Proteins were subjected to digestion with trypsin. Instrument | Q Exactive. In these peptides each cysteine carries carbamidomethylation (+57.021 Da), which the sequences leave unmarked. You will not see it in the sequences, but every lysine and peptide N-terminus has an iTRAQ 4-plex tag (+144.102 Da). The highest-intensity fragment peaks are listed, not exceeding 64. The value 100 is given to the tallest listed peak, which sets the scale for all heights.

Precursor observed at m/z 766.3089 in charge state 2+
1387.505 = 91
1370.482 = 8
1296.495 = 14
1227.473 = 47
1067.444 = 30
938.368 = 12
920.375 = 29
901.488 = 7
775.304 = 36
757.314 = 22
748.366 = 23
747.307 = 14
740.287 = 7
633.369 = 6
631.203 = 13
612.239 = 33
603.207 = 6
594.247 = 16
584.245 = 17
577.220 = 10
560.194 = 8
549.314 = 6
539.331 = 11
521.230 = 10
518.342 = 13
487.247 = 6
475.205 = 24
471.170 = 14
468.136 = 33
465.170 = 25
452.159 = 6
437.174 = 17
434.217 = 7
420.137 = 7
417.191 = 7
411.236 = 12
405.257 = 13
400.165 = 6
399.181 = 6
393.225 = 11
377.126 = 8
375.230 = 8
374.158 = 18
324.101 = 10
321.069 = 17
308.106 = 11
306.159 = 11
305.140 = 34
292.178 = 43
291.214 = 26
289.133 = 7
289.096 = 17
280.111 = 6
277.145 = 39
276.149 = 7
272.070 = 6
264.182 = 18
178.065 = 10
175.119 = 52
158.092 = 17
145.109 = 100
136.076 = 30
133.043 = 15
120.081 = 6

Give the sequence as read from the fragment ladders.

Since the precursor at m/z 766.3089 has charge 2+, its neutral mass is 1530.603 Da.

y ladder from the C-terminus, baseline water + proton = 19.018:
y1 175.119: +156.101 = R
y2 306.159: +131.040 = M
y3 434.217: +128.058 = Q
y4 594.247: +160.030 = C(+57.02)
y5 757.314: +163.067 = Y
y6 920.375: +163.061 = Y
y7 1067.444: +147.069 = F
y8 1227.473: +160.029 = C(+57.02)
Mass difference, last y ion to MH+: 304.14 = C(+57.02) with the terminal +144.10

Starting from a proton (1.007), the b series reads from the N-terminus:
b1 305.140: +304.133 = C(+57.02) with the terminal +144.10
b2 465.170: +160.030 = C(+57.02)
b3 612.239: +147.069 = F
b4 775.304: +163.065 = Y
b5 938.368: +163.064 = Y

CCFYYCQMR is the matched peptide, and its calculated mass is 1530.600 Da.

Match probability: 99%
Fragment matches: whole tag (145.109), y1 (175.119), y8 (1227.473), a1 (277.145), b4 (775.304), b1 (305.140), b3 (612.239), imm. Y (136.076), y7 (1067.444), y6 (920.375), b2 (465.170), y5 (757.314), a2 (437.174), a3 (584.245), y1-NH3 (158.092), CQ internal (289.096), y4 (594.247), imm. C(cam) (133.043), CFY internal (471.170), a4 (747.307), b5 (938.368), CF internal (308.106), y2 (306.159), y4-NH3 (577.220), YC internal (324.101), y3-NH3 (417.191), y2-NH3 (289.133), y3 (434.217), y5-NH3 (740.287), CQM internal (420.137), CF-CO internal (280.111), YCQ internal (452.159), imm. F (120.081)